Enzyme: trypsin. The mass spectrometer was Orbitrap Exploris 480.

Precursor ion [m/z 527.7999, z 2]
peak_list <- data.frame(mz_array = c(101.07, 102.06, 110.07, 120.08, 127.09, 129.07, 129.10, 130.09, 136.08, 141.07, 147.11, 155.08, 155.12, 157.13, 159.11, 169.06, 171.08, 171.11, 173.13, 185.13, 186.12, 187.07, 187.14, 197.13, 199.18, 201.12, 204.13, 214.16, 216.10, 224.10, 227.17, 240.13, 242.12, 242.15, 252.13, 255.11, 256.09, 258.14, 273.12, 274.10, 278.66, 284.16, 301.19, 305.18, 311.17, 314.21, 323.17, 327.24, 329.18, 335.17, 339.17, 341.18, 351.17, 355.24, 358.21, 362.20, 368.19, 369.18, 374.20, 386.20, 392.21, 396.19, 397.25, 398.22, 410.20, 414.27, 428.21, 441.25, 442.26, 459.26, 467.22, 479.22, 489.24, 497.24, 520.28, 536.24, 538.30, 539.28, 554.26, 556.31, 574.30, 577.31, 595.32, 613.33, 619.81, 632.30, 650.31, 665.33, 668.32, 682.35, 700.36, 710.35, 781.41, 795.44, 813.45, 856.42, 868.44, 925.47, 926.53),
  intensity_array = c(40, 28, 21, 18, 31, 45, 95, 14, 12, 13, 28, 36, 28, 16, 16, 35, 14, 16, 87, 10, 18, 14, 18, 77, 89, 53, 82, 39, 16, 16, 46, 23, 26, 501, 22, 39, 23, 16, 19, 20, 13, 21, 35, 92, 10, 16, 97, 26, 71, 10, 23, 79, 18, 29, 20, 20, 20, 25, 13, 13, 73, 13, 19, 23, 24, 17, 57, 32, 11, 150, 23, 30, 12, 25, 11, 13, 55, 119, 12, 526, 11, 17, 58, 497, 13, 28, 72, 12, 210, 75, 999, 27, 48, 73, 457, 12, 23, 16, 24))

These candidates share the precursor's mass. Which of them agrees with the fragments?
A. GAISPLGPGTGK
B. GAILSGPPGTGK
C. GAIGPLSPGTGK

Candidate B. Looking at matched b and y ions, we get 10 for A, 15 for B and 9 for C.

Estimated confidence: high, 99%
Fragment ions: a2 = 101.07 | internal GP-CO = 127.09 | b2 = 129.07 | y1-H2O = 129.10 | y1-NH3 = 130.09 | y1 = 147.11 | internal GP = 155.08 | internal AI-CO = 157.13 | internal LS-CO = 173.13 | internal AI = 185.13 | y2-H2O = 186.12 | internal IL-CO = 199.18 | internal LS = 201.12 | y2 = 204.13 | a3 = 214.16 | internal GTG = 216.10 | internal IL = 227.17 | internal LSG-H2O = 240.13 | b3 = 242.15 | internal GPP = 252.13 | internal LSG = 258.14 | y6++ = 278.66 | y3 = 305.18 | internal ILS = 314.21 | a4 = 327.24 | internal SGPP = 339.17 | b4 = 355.24 | y4 = 362.20 | y9-H2O++ = 398.22 | internal PPGTG = 410.20 | a5 = 414.27 | y5-H2O = 441.25 | b5 = 442.26 | y5 = 459.26 | y6-H2O = 538.30 | y6-NH3 = 539.28 | y6 = 556.31 | y7-H2O = 595.32 | y7 = 613.33 | y8-H2O = 682.35 | y8 = 700.36 | y9-H2O = 795.44 | y9 = 813.45 | y10 = 926.53